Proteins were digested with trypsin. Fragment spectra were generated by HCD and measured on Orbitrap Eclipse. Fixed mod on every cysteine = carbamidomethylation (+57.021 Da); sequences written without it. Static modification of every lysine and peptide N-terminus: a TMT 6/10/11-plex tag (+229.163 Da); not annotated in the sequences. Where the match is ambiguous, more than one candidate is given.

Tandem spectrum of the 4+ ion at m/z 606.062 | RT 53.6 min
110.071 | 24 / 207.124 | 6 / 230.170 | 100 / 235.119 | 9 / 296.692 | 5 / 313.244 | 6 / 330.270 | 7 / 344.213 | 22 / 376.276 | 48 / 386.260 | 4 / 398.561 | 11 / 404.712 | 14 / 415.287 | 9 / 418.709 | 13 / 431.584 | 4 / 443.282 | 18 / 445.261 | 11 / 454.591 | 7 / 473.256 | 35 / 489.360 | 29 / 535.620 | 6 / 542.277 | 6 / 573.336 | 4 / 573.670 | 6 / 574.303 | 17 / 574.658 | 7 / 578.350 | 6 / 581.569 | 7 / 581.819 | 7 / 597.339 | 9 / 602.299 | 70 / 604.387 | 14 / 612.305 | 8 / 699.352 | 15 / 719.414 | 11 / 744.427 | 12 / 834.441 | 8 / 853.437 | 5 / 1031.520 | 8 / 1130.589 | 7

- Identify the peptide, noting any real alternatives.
  * NEEPHKVS[Phospho]QDDDLK | near certain, 99%

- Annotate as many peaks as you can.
  376.28 → y1
489.36 → y2
604.39 → y3
719.41 → y4
834.44 → y5
344.21 → b1
473.26 → b2
602.30 → b3
699.35 → b4
418.71 → b5++
597.34 → b6++
398.56 → b6+++
431.58 → b7+++
1031.52 → y7-H3PO4
1130.59 → y8-H3PO4
744.43 → y9-H3PO4++
853.44 → y10-NH3++
445.26 → a2
574.30 → a3
581.57 → parent-H3PO4++++
207.12 → int(PH-CO)
235.12 → int(PH)
110.07 → H immonium
230.17 → tag ion
581.82 → parent-H3PO4++++ isotope